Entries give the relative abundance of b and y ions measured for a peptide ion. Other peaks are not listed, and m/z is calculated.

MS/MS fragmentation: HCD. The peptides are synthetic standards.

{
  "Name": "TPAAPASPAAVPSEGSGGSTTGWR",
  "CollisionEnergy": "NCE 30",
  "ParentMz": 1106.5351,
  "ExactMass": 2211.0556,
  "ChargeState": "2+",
  "mz": [175.12, 199.11, 270.14, 341.18, 361.20, 418.22, 438.23, 509.27, 519.27, 596.30, 620.32, 639.79, 689.32, 693.36, 707.35, 764.39, 808.89, 821.39, 835.43, 852.40, 908.42, 934.50, 936.45, 965.44, 971.97, 1007.48, 1056.01, 1094.49, 1181.52, 1278.57, 1377.64, 1448.68, 1448.70, 1519.71, 1616.77, 1703.80, 1774.84, 1871.89, 1942.93],
  "int": [33, 117, 410, 516, 12, 29, 35, 120, 18, 156, 15, 29, 8, 6, 9, 33, 62, 26, 48, 15, 20, 129, 107, 104, 28, 4, 14, 17, 28, 1000, 130, 77, 77, 29, 357, 84, 23, 159, 9],
  "assignment": ["y1", "b2", "b3", "b4", "y2", "y3", "b5", "b6", "y4", "b7", "y5", "y13²⁺", "y14²⁺", "b8", "y6", "b9", "y17²⁺", "y8", "b10", "y18²⁺", "y9", "b11", "y20²⁺", "y10", "y21²⁺", "y22²⁺", "y23²⁺", "y11", "y12", "y13", "y14", "y15", "b17", "y16", "y17", "y18", "y19", "y20", "y21"]
}

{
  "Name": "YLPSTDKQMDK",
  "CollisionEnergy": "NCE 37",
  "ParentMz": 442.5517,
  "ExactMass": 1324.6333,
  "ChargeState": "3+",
  "mz": [147.11, 261.12, 262.14, 277.15, 325.17, 382.68, 393.18, 433.21, 476.72, 521.24, 525.25, 649.33, 764.36, 865.41, 952.44, 1049.49],
  "int": [856, 49, 798, 282, 55, 87, 622, 219, 490, 613, 571, 633, 434, 507, 1000, 28],
  "assignment": ["y1", "y4²⁺", "y2", "b2", "y5²⁺", "y6²⁺", "y3", "y7²⁺", "y8²⁺", "y4", "y9²⁺", "y5", "y6", "y7", "y8", "y9"]
}

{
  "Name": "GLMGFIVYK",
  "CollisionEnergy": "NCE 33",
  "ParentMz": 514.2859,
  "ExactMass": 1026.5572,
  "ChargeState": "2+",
  "mz": [147.11, 171.11, 302.15, 310.18, 359.17, 409.24, 429.23, 506.24, 522.33, 669.40, 726.42, 857.46],
  "int": [165, 283, 19, 492, 14, 337, 25, 15, 146, 154, 1000, 718],
  "assignment": ["y1", "b2", "b3", "y2", "b4", "y3", "y7²⁺", "b5", "y4", "y5", "y6", "y7"]
}

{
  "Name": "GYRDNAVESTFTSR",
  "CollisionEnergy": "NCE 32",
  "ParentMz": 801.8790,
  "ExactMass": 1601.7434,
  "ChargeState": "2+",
  "mz": [175.12, 492.22, 691.84, 698.35, 773.37, 776.37, 827.39, 905.41, 926.46, 997.49, 1093.49, 1111.54, 1226.56, 1240.56],
  "int": [1000, 528, 307, 763, 316, 352, 603, 531, 496, 866, 351, 611, 311, 404],
  "assignment": ["y1", "b4", "y12²⁺", "y6", "y13²⁺", "b7", "y7", "b8", "y8", "y9", "b10", "y10", "y11", "b11"]
}

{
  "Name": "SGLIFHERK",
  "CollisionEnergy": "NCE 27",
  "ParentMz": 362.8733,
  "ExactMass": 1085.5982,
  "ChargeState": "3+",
  "mz": [145.06, 147.11, 152.11, 258.14, 285.16, 303.21, 358.70, 415.24, 432.26, 471.78, 500.29, 569.32, 716.38, 829.47],
  "int": [303, 63, 6, 84, 451, 131, 859, 936, 255, 482, 997, 673, 1000, 175],
  "assignment": ["b2", "y1", "y2²⁺", "b3", "y4²⁺", "y2", "y5²⁺", "y6²⁺", "y3", "y7²⁺", "y8²⁺", "y4", "y5", "y6"]
}

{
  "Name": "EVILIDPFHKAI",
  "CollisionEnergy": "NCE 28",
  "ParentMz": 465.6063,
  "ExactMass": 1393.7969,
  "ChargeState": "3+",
  "mz": [132.10, 203.14, 229.12, 308.18, 331.23, 342.20, 356.71, 414.22, 455.29, 468.29, 470.77, 527.31, 583.85, 615.36, 712.41, 827.44, 940.53, 1053.61],
  "int": [100, 58, 413, 33, 122, 288, 1000, 473, 85, 216, 602, 674, 178, 83, 833, 552, 246, 62],
  "assignment": ["y1", "y2", "b2", "y5²⁺", "y3", "b3", "y6²⁺", "y7²⁺", "b4", "y4", "y8²⁺", "y9²⁺", "y10²⁺", "y5", "y6", "y7", "y8", "y9"]
}

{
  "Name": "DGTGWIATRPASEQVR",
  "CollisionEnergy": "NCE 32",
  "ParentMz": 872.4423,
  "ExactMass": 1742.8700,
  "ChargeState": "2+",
  "mz": [173.06, 175.12, 274.10, 274.19, 331.12, 402.25, 471.76, 517.20, 522.28, 531.29, 557.80, 614.34, 618.32, 630.29, 689.36, 701.33, 707.38, 735.89, 785.39, 786.41, 786.42, 814.93, 958.47, 1114.60, 1126.56, 1213.60, 1342.64, 1470.70, 1569.77],
  "int": [5, 126, 6, 8, 18, 54, 6, 46, 7, 5, 13, 13, 9, 20, 6, 10, 8, 19, 4, 155, 155, 1000, 49, 6, 5, 6, 35, 11, 30],
  "assignment": ["b2", "y1", "b3", "y2", "b4", "y3", "y8²⁺", "b5", "y9²⁺", "y4", "y10²⁺", "y11²⁺", "y5", "b6", "y6", "b7", "y12²⁺", "y13²⁺", "b15²⁺", "y7", "y14²⁺", "y15²⁺", "b9", "y10", "b11", "b12", "b13", "b14", "b15"]
}

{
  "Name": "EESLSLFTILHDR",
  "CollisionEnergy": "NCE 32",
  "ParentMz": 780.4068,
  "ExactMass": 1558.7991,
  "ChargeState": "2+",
  "mz": [175.12, 259.09, 290.15, 346.12, 377.71, 427.20, 451.25, 459.21, 507.79, 540.29, 546.24, 551.31, 607.85, 651.36, 653.37, 659.32, 715.89, 754.42, 901.49, 907.44, 1014.57, 1101.61, 1214.69, 1301.72, 1385.69],
  "int": [205, 204, 106, 212, 11, 255, 52, 35, 38, 366, 36, 75, 51, 94, 229, 27, 18, 605, 1000, 10, 481, 958, 141, 236, 23],
  "assignment": ["y1", "b2", "y2", "b3", "y6²⁺", "y3", "y7²⁺", "b4", "y8²⁺", "y4", "b5", "y9²⁺", "y10²⁺", "y11²⁺", "y5", "b6", "y12²⁺", "y6", "y7", "b8", "y8", "y9", "y10", "y11", "b12"]
}

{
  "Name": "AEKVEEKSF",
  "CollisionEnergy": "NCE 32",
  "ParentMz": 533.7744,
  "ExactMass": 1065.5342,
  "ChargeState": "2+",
  "mz": [166.09, 201.09, 253.12, 329.18, 381.21, 407.72, 428.25, 433.73, 451.23, 498.26, 510.26, 557.29, 639.30, 686.34, 738.37, 814.43, 866.46, 901.46, 995.50],
  "int": [369, 295, 628, 133, 242, 46, 476, 1000, 328, 184, 269, 202, 464, 266, 625, 273, 477, 60, 37],
  "assignment": ["y1", "b2", "y2", "b3", "y3", "b7²⁺", "b4", "y7²⁺", "b8²⁺", "y8²⁺", "y4", "b5", "y5", "b6", "y6", "b7", "y7", "b8", "y8"]
}

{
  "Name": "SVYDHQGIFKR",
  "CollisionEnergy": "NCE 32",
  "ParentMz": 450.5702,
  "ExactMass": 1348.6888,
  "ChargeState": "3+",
  "mz": [175.12, 187.11, 225.64, 282.19, 303.21, 374.73, 443.26, 450.28, 465.20, 500.77, 563.37, 582.30, 620.39, 631.84, 748.45, 787.34, 885.51, 1000.53],
  "int": [270, 195, 15, 8, 62, 30, 891, 277, 10, 306, 73, 1000, 814, 69, 659, 18, 105, 44],
  "assignment": ["y1", "b2", "y3²⁺", "y4²⁺", "y2", "y6²⁺", "y7²⁺", "y3", "b4", "y8²⁺", "y4", "y9²⁺", "y5", "y10²⁺", "y6", "b7", "y7", "y8"]
}

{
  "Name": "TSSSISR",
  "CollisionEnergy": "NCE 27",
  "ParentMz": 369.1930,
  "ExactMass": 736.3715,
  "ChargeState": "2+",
  "mz": [175.12, 189.09, 262.15, 375.24, 462.27, 549.30, 636.33],
  "int": [334, 216, 117, 145, 286, 1000, 373],
  "assignment": ["y1", "b2", "y2", "y3", "y4", "y5", "y6"]
}